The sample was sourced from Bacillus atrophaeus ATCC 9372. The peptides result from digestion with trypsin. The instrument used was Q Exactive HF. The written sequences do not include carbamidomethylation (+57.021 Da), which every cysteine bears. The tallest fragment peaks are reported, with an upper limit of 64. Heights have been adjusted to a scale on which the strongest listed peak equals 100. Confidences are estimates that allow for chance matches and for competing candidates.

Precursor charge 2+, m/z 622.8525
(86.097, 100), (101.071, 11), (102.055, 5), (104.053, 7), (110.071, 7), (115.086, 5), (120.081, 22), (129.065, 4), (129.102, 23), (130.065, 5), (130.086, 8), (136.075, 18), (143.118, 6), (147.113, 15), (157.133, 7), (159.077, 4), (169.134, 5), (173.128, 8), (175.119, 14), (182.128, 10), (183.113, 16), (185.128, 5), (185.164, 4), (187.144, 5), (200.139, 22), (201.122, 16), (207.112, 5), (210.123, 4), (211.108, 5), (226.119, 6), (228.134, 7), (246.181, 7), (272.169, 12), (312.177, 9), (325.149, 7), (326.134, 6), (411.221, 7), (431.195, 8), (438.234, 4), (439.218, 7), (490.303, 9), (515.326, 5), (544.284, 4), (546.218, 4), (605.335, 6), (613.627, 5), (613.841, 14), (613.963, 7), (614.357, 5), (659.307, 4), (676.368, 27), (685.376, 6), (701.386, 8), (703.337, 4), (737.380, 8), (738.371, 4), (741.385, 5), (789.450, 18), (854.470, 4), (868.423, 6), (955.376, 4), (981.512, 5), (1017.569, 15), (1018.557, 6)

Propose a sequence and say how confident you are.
{"QVDLIADMLVK": "99%"}

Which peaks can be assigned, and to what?
L/I immonium = 86.097; y6 = 676.368; y1-H2O = 129.102; a2 = 200.139; y7 = 789.450; y1 = 147.113; y9 = 1017.569; p-H2O++ = 613.841; a1 = 101.071; y4 = 490.303; y1-NH3 = 130.086; b7-H2O = 737.380; int. IADM = 431.195; y2 = 246.181; M immonium = 104.053; b3-H2O = 325.149; int. IA-CO = 157.133; b4-NH3 = 439.218; b2 = 228.134; b3-NH3 = 326.134; y5 = 605.335; b8-H2O = 868.423; b9-H2O = 981.512; b2-NH3 = 211.108; int. IA = 185.128; b4-H2O = 438.234; b7-NH3 = 738.371; b2-H2O = 210.123

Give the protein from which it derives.
ABC transporter ferrioxamine binding lipoprotein (BATR1942_17840, A0ABM5M2Q3), residues 306 to 316.

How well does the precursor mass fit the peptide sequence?
The deviation from the calculated m/z of 622.8496 is +4.7 ppm.

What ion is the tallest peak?
The signal at m/z 86.097 is annotated L/I immonium: the immonium ion of leucine or isoleucine.

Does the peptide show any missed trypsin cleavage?
No, none.